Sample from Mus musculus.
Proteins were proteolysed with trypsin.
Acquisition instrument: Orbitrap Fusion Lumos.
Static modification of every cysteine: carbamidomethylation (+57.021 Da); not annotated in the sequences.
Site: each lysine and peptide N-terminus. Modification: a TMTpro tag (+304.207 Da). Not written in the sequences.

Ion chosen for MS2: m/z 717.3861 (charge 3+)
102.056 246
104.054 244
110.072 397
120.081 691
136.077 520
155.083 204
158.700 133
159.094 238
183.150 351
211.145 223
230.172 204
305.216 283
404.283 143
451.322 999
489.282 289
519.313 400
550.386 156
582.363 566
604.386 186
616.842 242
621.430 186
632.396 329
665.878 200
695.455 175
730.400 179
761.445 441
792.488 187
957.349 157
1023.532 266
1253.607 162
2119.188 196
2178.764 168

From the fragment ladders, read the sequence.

Neutral mass 2149.136 Da (precursor m/z 717.3861, 3+).

y series, read from the C-terminus, beginning at water plus a proton (19.018):
y1 451.322: +432.304 = K(+304.21)
y2 582.363: +131.041 = M
y3 695.455: +113.092 = L/I
y4 792.488: +97.033 = P
MH+ exceeds the last y ion by 1357.66, corresponding to residues left unassigned

Reading from the N-terminal end, the b series starts at a proton (1.007):
b1 404.283: +403.276 = V with the terminal +304.21
b2 519.313: +115.030 = D
b3 632.396: +113.083 = L/I
b4 761.445: +129.049 = E
b6 1023.532: +262.087 = a gap that could be D + F, or M + M

The complement of y 792.488 lies 335.13 from b 1023.532: residues left unassigned

What the steps support is VDLE{262.087}{335.13}PLMK; they leave the rest open. Any L could be I.

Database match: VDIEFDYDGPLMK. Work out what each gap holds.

262.087 Da is FD, whose residues add up to 262.095.
335.13 Da is YDG, whose residues add up to 335.112.
The whole peptide comes to 2149.126 Da, against 2149.136 measured.

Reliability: 0.99
Peak labels: 102.056: E immonium; 104.054: M immonium; 120.081: F immonium; 136.077: Y immonium; 155.083: internal GP; 183.150: internal PL-CO; 211.145: internal PL; 305.216: tag ion; 404.283: b1+; 451.322: y1+; 519.313: b2+; 582.363: y2+; 632.396: b3+; 695.455: y3+; 761.445: b4+; 792.488: y4+; 1023.532: b6+